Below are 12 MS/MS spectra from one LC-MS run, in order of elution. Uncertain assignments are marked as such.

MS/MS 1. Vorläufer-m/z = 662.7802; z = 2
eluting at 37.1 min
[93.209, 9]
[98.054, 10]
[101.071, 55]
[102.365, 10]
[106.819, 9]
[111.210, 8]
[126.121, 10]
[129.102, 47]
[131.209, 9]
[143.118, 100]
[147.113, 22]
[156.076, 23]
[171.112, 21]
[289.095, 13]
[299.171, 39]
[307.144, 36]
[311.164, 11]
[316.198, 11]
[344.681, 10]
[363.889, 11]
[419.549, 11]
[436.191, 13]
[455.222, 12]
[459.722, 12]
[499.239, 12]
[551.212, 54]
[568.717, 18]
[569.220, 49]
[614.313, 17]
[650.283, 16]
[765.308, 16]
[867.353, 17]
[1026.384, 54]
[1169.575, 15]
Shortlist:
* GIQC[Carbamidomethyl]TDVDEC[Carbamidomethyl]K | very high
Modifications: carbamidomethylation on C4 and carbamidomethylation on C10
Protein match: Thrombospondin-1 (THBS1, P07996)
Peak annotations:
mz,ion
143.118,a2
101.071,imm. Q
551.212,y4
1026.384,y8
569.220,y9-NH3^2+
129.102,y1-H2O
299.171,b3
307.144,y2
147.113,y1
171.112,b2
568.717,y9-H2O^2+
765.308,y6
650.283,y5
436.191,y3
289.095,QC[Carbamidomethyl] internal

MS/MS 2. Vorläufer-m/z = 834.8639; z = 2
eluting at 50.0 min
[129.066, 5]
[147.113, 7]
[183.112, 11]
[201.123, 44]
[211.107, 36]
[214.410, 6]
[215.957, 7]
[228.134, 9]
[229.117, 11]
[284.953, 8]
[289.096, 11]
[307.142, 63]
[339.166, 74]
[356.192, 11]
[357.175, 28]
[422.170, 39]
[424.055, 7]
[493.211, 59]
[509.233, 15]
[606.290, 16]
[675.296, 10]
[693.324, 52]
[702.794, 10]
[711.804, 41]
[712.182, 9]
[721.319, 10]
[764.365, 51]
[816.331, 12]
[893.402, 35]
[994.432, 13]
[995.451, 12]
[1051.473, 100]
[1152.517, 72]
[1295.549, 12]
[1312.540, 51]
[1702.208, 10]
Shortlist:
* EVQC[Carbamidomethyl]TGTEASLADC[Carbamidomethyl]K | very high
Modifications: carbamidomethylation on C4 and carbamidomethylation on C14
Protein match: Galectin-3-binding protein (LGALS3BP, Q08380)
Peak annotations:
mz,ion
1051.473,y10
339.166,b3-H2O
1152.517,y11
307.142,y2
493.211,y4
693.324,y6
1312.540,y12
764.365,y7
201.123,a2
711.804,y13-H2O^2+
422.170,y3
211.107,b2-H2O
893.402,y8
357.175,b3
606.290,y5
289.096,QC[Carbamidomethyl] internal
229.117,b2
228.134,VQ internal
147.113,y1

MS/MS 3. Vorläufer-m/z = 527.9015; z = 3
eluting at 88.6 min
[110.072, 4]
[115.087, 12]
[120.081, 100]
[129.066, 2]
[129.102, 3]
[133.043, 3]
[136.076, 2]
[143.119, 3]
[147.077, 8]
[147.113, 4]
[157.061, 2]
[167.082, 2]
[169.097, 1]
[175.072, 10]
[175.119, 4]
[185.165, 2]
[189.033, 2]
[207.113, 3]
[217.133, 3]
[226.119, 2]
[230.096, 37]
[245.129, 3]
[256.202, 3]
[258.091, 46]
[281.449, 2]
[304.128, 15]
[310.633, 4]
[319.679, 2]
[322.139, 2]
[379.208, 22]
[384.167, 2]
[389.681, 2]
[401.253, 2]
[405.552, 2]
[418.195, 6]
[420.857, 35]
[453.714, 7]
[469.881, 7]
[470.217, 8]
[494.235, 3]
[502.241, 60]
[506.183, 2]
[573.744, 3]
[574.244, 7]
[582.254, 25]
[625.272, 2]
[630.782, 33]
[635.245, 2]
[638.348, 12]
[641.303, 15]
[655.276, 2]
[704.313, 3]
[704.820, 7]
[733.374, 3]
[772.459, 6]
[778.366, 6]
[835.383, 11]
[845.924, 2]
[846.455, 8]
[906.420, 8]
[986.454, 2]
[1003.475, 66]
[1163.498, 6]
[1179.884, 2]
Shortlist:
* SSFPC[Carbamidomethyl]PAGHFN[Deamidated]GFR | very high
Modifications: carbamidomethylation on C5 and deamidation on N11
Protein match: Galectin-3-binding protein (LGALS3BP, Q08380)
Peak annotations:
mz,ion
120.081,imm. F
1003.475,y9
502.241,y9^2+
258.091,PC[Carbamidomethyl] internal
230.096,PC[Carbamidomethyl]-CO internal
420.857,y11^3+
630.782,y11^2+
582.254,y10^2+
379.208,y3
641.303,y5
304.128,b3-H2O
835.383,y7
175.072,b2
147.077,a2
470.217,y12^3+ iso1
906.420,y8
453.714,y8^2+
469.881,y12^3+
418.195,y7^2+
778.366,y6
1163.498,y10
175.119,y1
110.072,imm. H
494.235,y4
573.744,y10-NH3^2+
704.313,y12^2+
133.043,imm. C(cam)
217.133,FP-CO internal
245.129,FP internal
625.272,PAGHFN[Deamidated] internal
157.061,b2-H2O
389.681,y6^2+
986.454,y9-NH3
129.066,AG internal
226.119,PAG internal
322.139,b3
169.097,PA internal

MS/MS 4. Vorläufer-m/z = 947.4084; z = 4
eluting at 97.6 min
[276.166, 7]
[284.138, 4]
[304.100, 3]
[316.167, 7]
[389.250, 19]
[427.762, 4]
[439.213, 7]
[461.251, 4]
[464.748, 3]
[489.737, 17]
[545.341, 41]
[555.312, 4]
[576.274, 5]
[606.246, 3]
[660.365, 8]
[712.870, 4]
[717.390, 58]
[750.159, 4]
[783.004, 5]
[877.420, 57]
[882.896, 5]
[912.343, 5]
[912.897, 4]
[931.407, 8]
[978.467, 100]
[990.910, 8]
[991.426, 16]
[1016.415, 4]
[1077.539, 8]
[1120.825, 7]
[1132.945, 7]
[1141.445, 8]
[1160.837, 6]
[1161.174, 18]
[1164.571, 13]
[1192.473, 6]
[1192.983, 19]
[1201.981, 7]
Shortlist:
* EC[Carbamidomethyl]DKRFKQDGGWSHWSPWSSC[Carbamidomethyl]SVTC[Carbamidomethyl]GDGVITR via the M+1 peak | low
* EC[Carbamidomethyl]DKRFKQ[Deamidated]DGGWSHWSPWSSC[Carbamidomethyl]SVTC[Carbamidomethyl]GDGVITR | very low
Protein match: Thrombospondin-1 (THBS1, P07996)
Peak annotations for the first candidate:
mz,ion
978.467,y9
717.390,y7
877.420,y8
545.341,y5
389.250,y3
489.737,y9^2+
1164.571,y11
1077.539,y10
660.365,y6
276.166,y2
439.213,y8^2+
882.896,y16-NH3^2+
284.138,PW internal

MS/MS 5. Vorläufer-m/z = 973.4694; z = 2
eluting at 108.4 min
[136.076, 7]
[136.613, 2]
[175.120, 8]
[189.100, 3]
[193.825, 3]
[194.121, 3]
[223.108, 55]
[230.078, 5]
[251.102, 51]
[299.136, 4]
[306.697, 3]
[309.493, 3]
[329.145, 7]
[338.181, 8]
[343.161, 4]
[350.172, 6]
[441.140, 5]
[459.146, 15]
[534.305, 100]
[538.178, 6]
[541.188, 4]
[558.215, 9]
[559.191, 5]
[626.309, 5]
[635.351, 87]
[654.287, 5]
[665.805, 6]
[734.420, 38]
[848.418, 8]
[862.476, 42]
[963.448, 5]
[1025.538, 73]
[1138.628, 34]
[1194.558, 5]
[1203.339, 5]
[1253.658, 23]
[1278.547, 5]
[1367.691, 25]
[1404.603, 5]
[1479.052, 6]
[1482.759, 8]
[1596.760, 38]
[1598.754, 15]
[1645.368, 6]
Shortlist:
* SYVN[Deamidated]NNDIYQVTPVYR | low
* SYVNN[Deamidated]NDIYQVTPVYR | low
Protein match: Tubulointerstitial nephritis antigen-like (TINAGL1, Q9GZM7)
Peak annotations for the first candidate:
mz,ion
534.305,y4
635.351,y5
1025.538,y8
223.108,a2
251.102,b2
862.476,y7
734.420,y6
1596.760,y13
1138.628,y9
1367.691,y11
1253.658,y10
459.146,N[Deamidated]NND internal
848.418,y14^2+
338.181,y2
175.120,y1
136.076,imm. Y
329.145,VN[Deamidated]N internal
350.172,b3
230.078,N[Deamidated]N internal
343.161,NDI internal

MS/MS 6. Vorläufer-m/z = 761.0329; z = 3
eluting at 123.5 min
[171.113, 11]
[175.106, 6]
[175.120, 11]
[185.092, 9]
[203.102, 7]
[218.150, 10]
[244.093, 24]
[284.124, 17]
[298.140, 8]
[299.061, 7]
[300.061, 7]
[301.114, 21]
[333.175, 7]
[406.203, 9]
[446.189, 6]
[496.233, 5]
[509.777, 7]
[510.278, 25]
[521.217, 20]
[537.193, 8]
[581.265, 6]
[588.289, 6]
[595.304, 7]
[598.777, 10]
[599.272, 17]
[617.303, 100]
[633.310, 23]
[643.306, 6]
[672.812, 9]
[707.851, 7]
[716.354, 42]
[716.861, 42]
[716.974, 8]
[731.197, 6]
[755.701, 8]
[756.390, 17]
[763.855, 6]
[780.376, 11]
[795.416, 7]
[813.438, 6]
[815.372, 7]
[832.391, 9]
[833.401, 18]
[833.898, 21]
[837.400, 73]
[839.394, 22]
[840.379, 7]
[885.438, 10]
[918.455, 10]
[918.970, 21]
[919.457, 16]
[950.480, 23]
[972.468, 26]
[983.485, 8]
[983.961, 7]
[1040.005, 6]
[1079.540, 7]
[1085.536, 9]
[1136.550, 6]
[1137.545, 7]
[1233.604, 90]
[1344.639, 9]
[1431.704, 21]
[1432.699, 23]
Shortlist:
* TTNEGIFSPTPGELGFSSFHR | very high
Modifications: none
Protein match: Basement membrane-specific heparan sulfate proteoglycan core protein (HSPG2, P98160)
Peak annotations:
mz,ion
617.303,y11^2+
1233.604,y11
837.400,y7
716.861,y13^2+ iso1
716.354,y13^2+
244.093,NE internal
633.310,y5
950.480,y8
1432.699,y13 iso1
1431.704,y13
301.114,NEG internal
833.898,y15^2+ iso1
833.401,y15^2+
599.272,b6-NH3
284.124,PGE internal
171.113,GI internal
175.120,y1
780.376,y6
918.455,y17^2+
185.092,b2-H2O
832.391,b8-H2O
1137.545,y10 iso1
203.102,b2
1079.540,y9
707.851,y13-NH3^2+
1136.550,y10
175.106,a2
1040.005,y19^2+
446.189,b4

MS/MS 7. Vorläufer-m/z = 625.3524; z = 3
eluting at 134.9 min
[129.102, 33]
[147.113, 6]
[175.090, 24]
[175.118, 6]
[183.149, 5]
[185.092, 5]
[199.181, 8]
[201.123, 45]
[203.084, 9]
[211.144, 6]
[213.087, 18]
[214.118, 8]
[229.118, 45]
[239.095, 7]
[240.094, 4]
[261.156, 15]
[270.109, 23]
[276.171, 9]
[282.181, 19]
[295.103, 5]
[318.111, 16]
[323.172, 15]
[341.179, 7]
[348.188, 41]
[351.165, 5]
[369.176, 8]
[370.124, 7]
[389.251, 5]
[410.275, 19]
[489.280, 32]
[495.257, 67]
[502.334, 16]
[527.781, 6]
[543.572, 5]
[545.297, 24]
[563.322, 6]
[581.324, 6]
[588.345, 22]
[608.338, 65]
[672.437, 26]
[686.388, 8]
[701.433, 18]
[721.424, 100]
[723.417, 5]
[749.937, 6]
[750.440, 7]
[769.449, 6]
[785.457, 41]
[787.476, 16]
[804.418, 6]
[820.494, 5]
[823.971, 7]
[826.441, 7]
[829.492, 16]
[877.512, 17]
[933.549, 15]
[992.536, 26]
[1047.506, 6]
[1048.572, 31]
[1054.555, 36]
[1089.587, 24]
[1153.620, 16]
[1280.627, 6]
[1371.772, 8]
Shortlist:
* VEFKPLAPDGVLLFSGGK | very high
Modifications: none
Protein match: Basement membrane-specific heparan sulfate proteoglycan core protein (HSPG2, P98160)
Peak annotations:
mz,ion
721.424,y7
495.257,y5
608.338,y6
229.118,b2
201.123,a2
348.188,y4
785.457,b7
1054.555,b10
129.102,y1-H2O
992.536,y10
545.297,y11^2+
1089.587,y11
270.109,PDG internal
282.181,PLA internal
410.275,KPLA internal
213.087,PD internal
877.512,y9
1153.620,b11
261.156,y3
276.171,FK internal
369.176,PDGV internal
750.440,y15^2+ iso1
749.937,y15^2+
211.144,PL internal
147.113,y1
527.781,b10^2+
820.494,y8
185.092,PD-CO internal
183.149,PL-CO internal

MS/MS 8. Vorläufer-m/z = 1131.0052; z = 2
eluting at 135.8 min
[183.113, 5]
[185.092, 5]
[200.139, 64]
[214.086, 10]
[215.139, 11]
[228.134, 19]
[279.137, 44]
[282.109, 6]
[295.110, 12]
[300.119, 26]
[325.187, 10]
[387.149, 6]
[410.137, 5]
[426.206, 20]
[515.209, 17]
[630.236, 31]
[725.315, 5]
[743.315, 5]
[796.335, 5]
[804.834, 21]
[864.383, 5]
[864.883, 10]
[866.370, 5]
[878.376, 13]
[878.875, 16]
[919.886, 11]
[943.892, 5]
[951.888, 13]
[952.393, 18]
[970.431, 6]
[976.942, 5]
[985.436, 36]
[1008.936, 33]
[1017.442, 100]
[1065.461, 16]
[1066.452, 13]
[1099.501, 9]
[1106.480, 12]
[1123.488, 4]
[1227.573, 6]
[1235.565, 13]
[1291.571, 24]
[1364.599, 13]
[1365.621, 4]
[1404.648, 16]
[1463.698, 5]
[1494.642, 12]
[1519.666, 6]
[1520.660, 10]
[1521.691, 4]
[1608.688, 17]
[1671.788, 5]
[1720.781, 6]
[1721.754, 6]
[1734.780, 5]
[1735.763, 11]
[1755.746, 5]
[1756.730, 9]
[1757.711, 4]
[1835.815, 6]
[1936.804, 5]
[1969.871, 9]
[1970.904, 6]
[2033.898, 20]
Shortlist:
* NLPSDSQDLGQHGLEEDFM[Oxidation]L | very high
Modifications: oxidation on M19
Protein match: Serglycin (SRGN, P10124)
Peak annotations:
mz,ion
1017.442,y18^2+
200.139,a2
279.137,y2
985.436,y18-CH4SO^2+
1008.936,y18-NH3^2+
630.236,PSDSQD internal
300.119,PSD internal
1291.571,y11
426.206,y3
2033.898,y18
228.134,b2
515.209,PSDSQ internal
1404.648,y12
1065.461,b19^2+
1106.480,y9
295.110,FM[Oxidation] internal
215.139,y2-CH4SO
1520.660,y13 iso1
325.187,b3
1969.871,y18-CH4SO
387.149,PSDS internal
1227.573,y11-CH4SO
1835.815,b17
282.109,PSD-H2O internal
1720.781,b16
1519.666,y13
1936.804,y17
725.315,b7-NH3
1734.780,y15
185.092,PS internal
410.137,DFM[Oxidation] internal

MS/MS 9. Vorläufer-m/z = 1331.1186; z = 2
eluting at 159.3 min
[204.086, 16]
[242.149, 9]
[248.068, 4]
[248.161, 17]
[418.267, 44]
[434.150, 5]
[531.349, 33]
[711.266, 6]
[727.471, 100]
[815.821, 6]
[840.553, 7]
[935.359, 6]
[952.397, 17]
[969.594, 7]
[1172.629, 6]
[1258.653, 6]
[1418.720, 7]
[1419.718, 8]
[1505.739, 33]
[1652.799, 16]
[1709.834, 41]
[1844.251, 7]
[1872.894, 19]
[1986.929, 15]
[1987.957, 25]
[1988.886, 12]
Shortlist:
* IQSC[Carbamidomethyl]WNYGFSC[Carbamidomethyl]SSDELPVLGLTK | very high
Modifications: carbamidomethylation on C4 and carbamidomethylation on C11
Protein match: Galectin-3-binding protein (LGALS3BP, Q08380)
Peak annotations:
mz,ion
727.471,y7
418.267,y4
1709.834,y16
531.349,y5
1505.739,y14
1872.894,y17
952.397,b7
248.161,y2
1652.799,y15
1986.929,y18
242.149,b2
1419.718,y13 iso1
840.553,y8
969.594,y9
1418.720,y13
935.359,b7-NH3
434.150,SC[Carbamidomethyl]W internal
248.068,SC[Carbamidomethyl] internal

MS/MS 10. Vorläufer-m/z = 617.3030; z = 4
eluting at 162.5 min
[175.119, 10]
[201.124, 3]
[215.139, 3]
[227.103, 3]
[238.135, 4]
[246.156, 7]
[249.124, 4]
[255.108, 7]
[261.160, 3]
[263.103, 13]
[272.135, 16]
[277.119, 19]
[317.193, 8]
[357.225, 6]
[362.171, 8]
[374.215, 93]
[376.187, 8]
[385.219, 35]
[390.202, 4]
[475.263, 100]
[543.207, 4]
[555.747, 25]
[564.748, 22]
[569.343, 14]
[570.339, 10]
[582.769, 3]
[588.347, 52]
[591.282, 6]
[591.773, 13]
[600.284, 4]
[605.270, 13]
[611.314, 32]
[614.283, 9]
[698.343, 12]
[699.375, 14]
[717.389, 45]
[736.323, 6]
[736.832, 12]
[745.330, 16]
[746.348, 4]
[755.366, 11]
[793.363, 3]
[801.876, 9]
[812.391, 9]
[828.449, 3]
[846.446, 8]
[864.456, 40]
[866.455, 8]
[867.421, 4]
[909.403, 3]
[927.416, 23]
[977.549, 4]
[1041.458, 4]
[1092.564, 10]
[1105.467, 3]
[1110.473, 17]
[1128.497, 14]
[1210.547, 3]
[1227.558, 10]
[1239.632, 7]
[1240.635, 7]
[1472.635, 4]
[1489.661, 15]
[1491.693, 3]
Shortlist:
* N[Deamidated]RIPESGGDNSVFDIFELTGAAR | very high
Modifications: deamidation on N1
Protein match: Thrombospondin-1 (THBS1, P07996)
Peak annotations:
mz,ion
475.263,y5
374.215,y4
588.347,y6
717.389,y7
864.456,y8
385.219,b3
611.314,b5
555.747,b11-H2O^2+
927.416,b9
564.748,b11^2+
277.119,FE internal
1110.473,b11-H2O
745.330,b14^2+
272.135,b2
1489.661,b14
1128.497,b11
699.375,y7-H2O
263.103,FD internal
698.343,b6
755.366,b7
570.339,y6-H2O
1092.564,y10
1227.558,b12
175.119,y1
812.391,b8
614.283,b12^2+
801.876,b15^2+
846.446,y8-H2O
362.171,VFD internal
376.187,FDI internal
317.193,y3
246.156,y2
1240.635,y11 iso1
1239.632,y11
255.108,b2-NH3
736.323,b14-H2O^2+
357.225,a3
238.135,y5^2+
249.124,FE-CO internal
390.202,IFE internal
543.207,PESGGD internal
1041.458,b10
977.549,y9
1472.635,b14-NH3
261.160,IF internal
793.363,b15-NH3^2+
227.103,PE internal
909.403,b9-H2O
215.139,LT internal

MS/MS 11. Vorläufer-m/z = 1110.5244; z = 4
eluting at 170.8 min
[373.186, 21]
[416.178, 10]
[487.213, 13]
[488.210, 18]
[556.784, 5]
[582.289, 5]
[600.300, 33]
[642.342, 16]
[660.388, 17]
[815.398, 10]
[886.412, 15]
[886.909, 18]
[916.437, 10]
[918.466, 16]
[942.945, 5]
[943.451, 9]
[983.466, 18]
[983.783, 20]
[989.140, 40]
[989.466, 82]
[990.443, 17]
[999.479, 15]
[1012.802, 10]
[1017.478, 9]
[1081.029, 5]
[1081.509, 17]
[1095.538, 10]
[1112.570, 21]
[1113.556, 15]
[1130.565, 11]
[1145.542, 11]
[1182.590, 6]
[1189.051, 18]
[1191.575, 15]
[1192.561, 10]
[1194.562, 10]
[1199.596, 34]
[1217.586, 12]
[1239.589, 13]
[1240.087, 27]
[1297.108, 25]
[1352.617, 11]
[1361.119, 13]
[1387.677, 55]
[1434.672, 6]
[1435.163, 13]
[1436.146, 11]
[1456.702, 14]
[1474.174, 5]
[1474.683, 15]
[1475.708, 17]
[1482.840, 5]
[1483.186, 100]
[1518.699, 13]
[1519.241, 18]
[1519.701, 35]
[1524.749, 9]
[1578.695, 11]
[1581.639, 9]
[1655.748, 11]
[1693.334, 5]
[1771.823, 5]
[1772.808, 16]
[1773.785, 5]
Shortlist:
* TGQEALSQTTISWAPFQDTSEYIISC[Carbamidomethyl]HPVGTDEEPLQFR | very high
Modifications: carbamidomethylation on C26
Protein match: Fibronectin (FN1, P02751)
Peak annotations:
mz,ion
1483.186,y25^2+
989.466,y25^3+ iso1
1387.677,y12
989.140,y25^3+
1199.596,b12-H2O
600.300,b6
1240.087,y21^2+ iso1
1297.108,y22^2+
373.186,PFQ internal
1112.570,b11-H2O
1189.051,y20^2+
886.909,y15^2+ iso1
488.210,PFQD internal
660.388,y5
918.466,y7
1474.683,y25-NH3^2+
1191.575,y10
999.479,y17^2+
1113.556,b11-NH3
886.412,y15^2+
1456.702,b14-H2O
487.213,b5
1435.163,y24^2+ iso1
1518.699,y26^2+
1361.119,y23^2+
1239.589,y21^2+
1217.586,b12
1145.542,y19^2+
1352.617,y23-NH3^2+
1130.565,b11
1012.802,y26^3+
815.398,b8
916.437,b9
416.178,b4
943.451,y16^2+ iso1
1017.478,b10
1524.749,y13
1434.672,y24^2+
1771.823,y15
1474.174,y25-H2O^2+
942.945,y16^2+
582.289,b6-H2O
1081.029,y18^2+

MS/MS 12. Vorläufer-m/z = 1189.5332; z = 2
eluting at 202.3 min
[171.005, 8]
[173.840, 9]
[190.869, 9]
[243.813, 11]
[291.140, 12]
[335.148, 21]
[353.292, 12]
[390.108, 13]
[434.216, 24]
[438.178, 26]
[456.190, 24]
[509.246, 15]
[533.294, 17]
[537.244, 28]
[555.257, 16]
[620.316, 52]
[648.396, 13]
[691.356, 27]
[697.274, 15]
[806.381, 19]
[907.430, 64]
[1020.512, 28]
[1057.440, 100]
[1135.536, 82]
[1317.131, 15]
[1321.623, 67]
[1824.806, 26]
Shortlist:
* [Gln->pyro-Glu]-QWGTVC[Carbamidomethyl]DNLWDLTDASVVC[Carbamidomethyl]R | very high
Modifications: cyclisation to pyroglutamate on the N-terminus, carbamidomethylation on C6 and carbamidomethylation on C19
Protein match: Galectin-3-binding protein (LGALS3BP, Q08380)
Peak annotations:
mz,ion
1057.440,b9
1135.536,y10
1321.623,y11
907.430,y8
620.316,y5
537.244,b5-H2O
1020.512,y9
691.356,y6
438.178,b4-H2O
456.190,b4
434.216,y3
335.148,y2
806.381,y7
533.294,y4
555.257,b5
697.274,b6-H2O
390.108,C[Carbamidomethyl]DN internal

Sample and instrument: The sample derives from Homo sapiens. Sample details: strain: OVCAR433; material: exosomes from cell culture; health: epithelial ovarian cancer; method: Q Exactive LC-MS/MS. The fragmentation method was HCD.